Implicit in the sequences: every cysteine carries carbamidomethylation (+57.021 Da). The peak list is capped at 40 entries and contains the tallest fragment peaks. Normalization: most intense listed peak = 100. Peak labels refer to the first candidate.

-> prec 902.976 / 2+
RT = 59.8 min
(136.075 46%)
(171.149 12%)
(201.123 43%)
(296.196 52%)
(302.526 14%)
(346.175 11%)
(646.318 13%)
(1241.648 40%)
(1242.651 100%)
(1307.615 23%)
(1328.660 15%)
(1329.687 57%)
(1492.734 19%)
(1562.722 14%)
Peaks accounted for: immonium Y = 136.075; b2 = 201.123; b3-H2O = 296.196; y5 = 646.318; y11 = 1241.648; y12 = 1328.660
Candidate: LSLYSPTGVQIQDQQK
Assignment confidence: highly likely
Not ruled out: none
PTMs: none; Formula: C79H129N21O27; Intensity explained: 46%; Bond coverage: 4 of 15; Measured neutral mass: 1803.937 Da; Order not shown by the fragments: L1-S2, L3-Y4, P6-I11, Q12-K16

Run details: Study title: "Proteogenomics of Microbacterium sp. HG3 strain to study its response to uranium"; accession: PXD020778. Sample organism: Microbacterium sp. Sample details: strain: HG3. The protease used was trypsin. Spectra from Q Exactive HF.